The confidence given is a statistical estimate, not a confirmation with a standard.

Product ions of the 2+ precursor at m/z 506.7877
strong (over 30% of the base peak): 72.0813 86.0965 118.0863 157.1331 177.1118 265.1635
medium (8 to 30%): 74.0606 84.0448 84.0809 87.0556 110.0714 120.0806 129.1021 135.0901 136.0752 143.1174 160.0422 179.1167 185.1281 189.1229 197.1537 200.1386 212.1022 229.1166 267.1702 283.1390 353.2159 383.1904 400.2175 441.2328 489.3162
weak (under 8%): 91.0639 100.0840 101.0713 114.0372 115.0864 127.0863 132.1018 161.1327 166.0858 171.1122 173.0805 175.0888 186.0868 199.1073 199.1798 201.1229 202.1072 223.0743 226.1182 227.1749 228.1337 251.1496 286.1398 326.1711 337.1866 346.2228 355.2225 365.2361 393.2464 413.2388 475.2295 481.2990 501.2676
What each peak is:
* 118.0863 = y(1)
* 189.1229 = y(2)
* 400.2175 = y(4)
* 501.2676 = y(5)
* 185.1281 = b(2)
* 413.2388 = b(4)
* 171.1122 = y(2)-H2O
* 286.1398 = y(3)-NH3
* 383.1904 = y(4)-NH3
* 157.1331 = a(2)
* 283.1390 = internal-PNA
* 72.0813 = Imm-V
* 74.0606 = Imm-T
* 86.0965 = Imm-L/I
* 87.0556 = Imm-N
Assignment: ALLDVTPNAV [very high, 99%]
Precursor mass error: +0.8 ppm
Intensity explained: 40%
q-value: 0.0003
Protein match: Tight junction protein 1 (TJP1, Q07157)
Location: 704-713
Protein's organism: Homo sapiens
Order not shown by the fragments: A1-L2, L3-D4, P7-N8

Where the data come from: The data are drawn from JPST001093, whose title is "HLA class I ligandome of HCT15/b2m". Source organism: Homo sapiens. Measurement was carried out with no protease digestion. Acquisition was done on Q Exactive.